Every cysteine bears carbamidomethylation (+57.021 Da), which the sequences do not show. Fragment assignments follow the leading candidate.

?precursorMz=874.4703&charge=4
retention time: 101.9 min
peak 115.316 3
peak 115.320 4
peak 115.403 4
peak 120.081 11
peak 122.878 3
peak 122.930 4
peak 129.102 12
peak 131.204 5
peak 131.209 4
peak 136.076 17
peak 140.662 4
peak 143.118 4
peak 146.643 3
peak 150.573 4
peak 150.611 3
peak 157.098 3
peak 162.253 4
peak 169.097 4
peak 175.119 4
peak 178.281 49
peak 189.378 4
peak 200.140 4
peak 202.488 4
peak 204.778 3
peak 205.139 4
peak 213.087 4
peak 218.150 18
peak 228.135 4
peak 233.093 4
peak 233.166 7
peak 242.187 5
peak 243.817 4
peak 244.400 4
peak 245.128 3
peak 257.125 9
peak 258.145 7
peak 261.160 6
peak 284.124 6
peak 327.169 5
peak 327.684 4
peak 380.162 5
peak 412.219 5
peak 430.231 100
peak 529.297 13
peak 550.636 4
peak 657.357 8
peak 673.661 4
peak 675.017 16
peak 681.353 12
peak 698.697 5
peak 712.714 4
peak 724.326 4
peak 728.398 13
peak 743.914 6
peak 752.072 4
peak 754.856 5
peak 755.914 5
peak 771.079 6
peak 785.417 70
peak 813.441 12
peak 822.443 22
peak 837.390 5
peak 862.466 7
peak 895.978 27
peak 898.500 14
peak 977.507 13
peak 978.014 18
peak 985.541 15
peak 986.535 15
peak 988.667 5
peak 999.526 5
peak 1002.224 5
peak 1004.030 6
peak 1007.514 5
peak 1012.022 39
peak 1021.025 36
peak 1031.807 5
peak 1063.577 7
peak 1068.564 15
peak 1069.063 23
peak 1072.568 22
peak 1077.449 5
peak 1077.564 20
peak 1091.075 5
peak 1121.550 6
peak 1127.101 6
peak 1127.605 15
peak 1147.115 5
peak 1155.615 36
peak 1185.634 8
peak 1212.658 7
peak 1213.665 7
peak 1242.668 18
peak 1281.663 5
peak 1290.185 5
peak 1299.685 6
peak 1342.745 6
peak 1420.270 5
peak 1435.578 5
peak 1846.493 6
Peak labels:
mz,ion
218.150,y2 +AK
430.231,y4 +PD
529.297,y5 +V
657.357,y6 +Q
728.398,y7 +A
785.417,y8 +G
898.500,y9 +L
985.541,y10 +S
1072.568,y11 +S
1242.668,y13 +GL
242.187,b2 +LK
822.443,b15²⁺
895.978,b16²⁺ +F
977.507,b17²⁺ +Y
1021.025,b18²⁺ +S
1077.564,b19²⁺ +I
1127.101,b20²⁺ +V
1155.615,b21²⁺ +G
129.102,y1-H2O
200.140,y2-H2O
412.219,y4-H2O
813.441,b15-H2O²⁺
1012.022,b18-H2O²⁺
1068.564,b19-H2O²⁺
1069.063,b19-NH3²⁺
1290.185,b24-H2O²⁺
157.098,VG internal
213.087,PD internal
228.135,NL internal
245.128,PF internal
257.125,GAQ internal
258.145,GLS internal
284.124,PDA internal
120.081,Imm-F
136.076,Imm-Y
978.014,b17²⁺ iso1
1127.605,b20²⁺ iso1
Proposed sequence: LKASLDRPFTNLESAFYSIVGLSSLGAQVPDAK [99%]
Molecular formula: C158H252N40O49; Error: +1.8 ppm; Intensity explained: 64%; Bond coverage: 17 of 32; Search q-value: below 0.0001; Protein's organism: Homo sapiens; Order not shown by the fragments: L1-K2, A3-A15, P30-D31, A32-K33

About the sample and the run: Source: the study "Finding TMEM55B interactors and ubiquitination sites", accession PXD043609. Sample species: Homo sapiens. Recorded for this sample: strain: U2OS; material: cells; genotype: overexpression of TMEM55B-GFP; extract: GFP immunoprecipitation, gel bands. Digestion: trypsin. Acquisition: HCD on Orbitrap Fusion Lumos.